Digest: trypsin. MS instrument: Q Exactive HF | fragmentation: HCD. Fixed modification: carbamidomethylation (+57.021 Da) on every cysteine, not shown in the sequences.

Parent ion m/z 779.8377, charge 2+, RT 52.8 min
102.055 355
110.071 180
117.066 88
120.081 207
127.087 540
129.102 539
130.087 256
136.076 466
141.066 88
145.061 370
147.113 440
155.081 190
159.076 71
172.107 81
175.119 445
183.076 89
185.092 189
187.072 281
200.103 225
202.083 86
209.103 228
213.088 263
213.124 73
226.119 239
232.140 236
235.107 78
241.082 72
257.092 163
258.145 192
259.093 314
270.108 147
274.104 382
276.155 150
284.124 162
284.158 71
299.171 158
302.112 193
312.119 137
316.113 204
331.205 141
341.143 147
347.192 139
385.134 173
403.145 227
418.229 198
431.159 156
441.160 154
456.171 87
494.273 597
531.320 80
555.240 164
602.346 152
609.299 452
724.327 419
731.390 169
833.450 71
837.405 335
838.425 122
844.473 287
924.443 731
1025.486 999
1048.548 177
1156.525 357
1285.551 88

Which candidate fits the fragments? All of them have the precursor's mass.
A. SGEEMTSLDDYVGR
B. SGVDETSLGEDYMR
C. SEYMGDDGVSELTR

SGEEMTSLDDYVGR, candidate A.

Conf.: almost certain
Explained peaks:
y9+ 1025.49
y8+ 924.44
y4+ 494.27
imm. Y 136.08
y5+ 609.30
y1+ 175.12
y6+ 724.33
b3+ 274.10
b2+ 145.06
y10+ 1156.53
imm. E 102.06
y7+ 837.41
internal EE 259.09
internal GE 187.07
y2+ 232.14
b4+ 403.15
internal GEE 316.11
b4-H2O+ 385.13
y3+ 331.21
a2+ 117.07
y11+ 1285.55
internal EE-H2O 241.08
internal GE-CO 159.08